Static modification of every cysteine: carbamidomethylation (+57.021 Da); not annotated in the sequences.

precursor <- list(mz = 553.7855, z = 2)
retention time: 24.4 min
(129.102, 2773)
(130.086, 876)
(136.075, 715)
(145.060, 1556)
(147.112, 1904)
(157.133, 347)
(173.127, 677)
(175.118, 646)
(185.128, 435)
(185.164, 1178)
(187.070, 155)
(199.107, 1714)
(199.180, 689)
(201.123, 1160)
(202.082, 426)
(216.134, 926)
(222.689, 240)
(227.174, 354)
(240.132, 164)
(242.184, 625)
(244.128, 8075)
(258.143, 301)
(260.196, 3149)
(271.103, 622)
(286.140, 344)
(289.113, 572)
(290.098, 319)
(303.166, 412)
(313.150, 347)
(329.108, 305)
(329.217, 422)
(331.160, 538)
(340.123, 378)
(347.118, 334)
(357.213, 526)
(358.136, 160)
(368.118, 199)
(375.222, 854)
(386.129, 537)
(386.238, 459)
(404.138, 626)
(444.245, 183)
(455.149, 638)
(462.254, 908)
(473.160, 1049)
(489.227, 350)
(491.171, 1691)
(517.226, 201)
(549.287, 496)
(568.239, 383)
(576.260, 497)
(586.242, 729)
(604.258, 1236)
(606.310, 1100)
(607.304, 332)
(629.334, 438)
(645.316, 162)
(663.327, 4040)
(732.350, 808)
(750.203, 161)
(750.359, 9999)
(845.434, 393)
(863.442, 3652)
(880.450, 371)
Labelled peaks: 750.359 is y8, 244.128 is b3, 663.327 is y7, 863.442 is y9, 260.196 is y2, 129.102 is y1-H2O, 147.112 is y1, 145.060 is b2, 201.123 is int IS, 606.310 is y6, 216.134 is a3, 462.254 is y4, 130.086 is y1-NH3, 375.222 is y3, 732.350 is b9, 173.127 is int IS-CO, 242.184 is y2-H2O, 289.113 is int SGGS, 357.213 is b4, 549.287 is y5, 202.082 is int SGG, 329.217 is a4, 845.434 is y9-H2O, 347.118 is int GSSD, 290.098 is int SSD, 258.143 is int ISG, 444.245 is b5, 240.132 is int ISG-H2O, 645.316 is b8
Sequence: SGVISGGSSDLK
How sure: 99%
Formula: C45H79N13O19
Monoisotopic mass: 1105.5615 Da
Error: -4.6 ppm
Share of listed intensity explained: 71%
Cleavages seen: 10 of 11
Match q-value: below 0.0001
From protein: Structural maintenance of chromosomes protein 1B (Smc1b, Q920F6)
Residues whose order the peaks leave open: S1-G2

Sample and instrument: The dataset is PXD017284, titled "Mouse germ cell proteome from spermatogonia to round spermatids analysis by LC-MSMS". Sample from Mus musculus. The sample: material: male germ cells; fraction: fraction 1. The protease here was trypsin. The fragmentation method was HCD, and the measurements were made on Q Exactive HF.